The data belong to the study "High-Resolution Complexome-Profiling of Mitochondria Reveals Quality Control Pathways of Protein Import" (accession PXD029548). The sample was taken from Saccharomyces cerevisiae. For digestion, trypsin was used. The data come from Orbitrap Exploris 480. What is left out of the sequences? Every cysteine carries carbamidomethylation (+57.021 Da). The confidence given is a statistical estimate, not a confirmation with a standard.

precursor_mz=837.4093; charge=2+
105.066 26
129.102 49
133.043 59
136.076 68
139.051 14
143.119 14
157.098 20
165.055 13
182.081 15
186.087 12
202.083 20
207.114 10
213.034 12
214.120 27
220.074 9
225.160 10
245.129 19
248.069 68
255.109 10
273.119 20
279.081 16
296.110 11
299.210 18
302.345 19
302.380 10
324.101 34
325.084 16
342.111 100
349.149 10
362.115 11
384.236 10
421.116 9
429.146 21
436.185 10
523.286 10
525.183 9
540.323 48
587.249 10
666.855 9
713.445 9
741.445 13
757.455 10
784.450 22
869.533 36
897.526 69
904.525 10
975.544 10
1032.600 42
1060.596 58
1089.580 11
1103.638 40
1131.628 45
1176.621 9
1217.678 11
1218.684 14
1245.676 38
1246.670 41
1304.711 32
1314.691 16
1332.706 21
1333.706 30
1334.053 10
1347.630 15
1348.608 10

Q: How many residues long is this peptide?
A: 15 amino acid residues.

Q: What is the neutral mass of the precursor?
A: 1672.804 Da, i.e. (m/z − 1.00728) × 2.

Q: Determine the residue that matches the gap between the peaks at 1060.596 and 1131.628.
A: The gap amounts to 71.032; the matching residue is alanine (A) at residue mass 71.037.

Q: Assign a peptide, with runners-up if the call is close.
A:
1. GVGLGRPFLYANSCY (prob. 0.99)

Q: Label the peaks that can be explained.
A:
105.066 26 n/a
129.102 49 a2
133.043 59 C(cam) immonium
136.076 68 Y immonium
139.051 14 n/a
143.119 14 n/a
157.098 20 b2
165.055 13 n/a
182.081 15 y1
186.087 12 int(AN)
202.083 20 int(NS)
207.114 10 n/a
213.034 12 n/a
214.120 27 b3
220.074 9 int(SC-28)
225.160 10 n/a
245.129 19 int(PF)
248.069 68 int(SC)
255.109 10 int(ANS-18)
273.119 20 int(ANS)
279.081 16 n/a
296.110 11 n/a
299.210 18 n/a
302.345 19 n/a
302.380 10 n/a
324.101 34 y2-18
325.084 16 n/a
342.111 100 y2
349.149 10 int(YAN)
362.115 11 int(NSC)
384.236 10 int(GLGR)
421.116 9 n/a
429.146 21 y3
436.185 10 int(YANS)
523.286 10 n/a
525.183 9 y4-18
540.323 48 b6
587.249 10 n/a
666.855 9 b13^2
713.445 9 n/a
741.445 13 n/a
757.455 10 n/a
784.450 22 b8
869.533 36 a9
897.526 69 b9
904.525 10 n/a
975.544 10 n/a
1032.600 42 a10
1060.596 58 b10
1089.580 11 n/a
1103.638 40 a11
1131.628 45 b11
1176.621 9 n/a
1217.678 11 a12
1218.684 14 a12 iso1
1245.676 38 b12
1246.670 41 b12 iso1
1304.711 32 a13
1314.691 16 b13-18
1332.706 21 b13
1333.706 30 b13 iso1
1334.053 10 n/a
1347.630 15 y11
1348.608 10 n/a

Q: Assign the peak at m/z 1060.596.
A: m/z 1060.596 is due to b10, that is, the first 10 residues (GVGLGRPFLY), charge 1+.

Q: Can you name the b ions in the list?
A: b2, b3, b6, b8, b9, b10, b11, b12 and b13.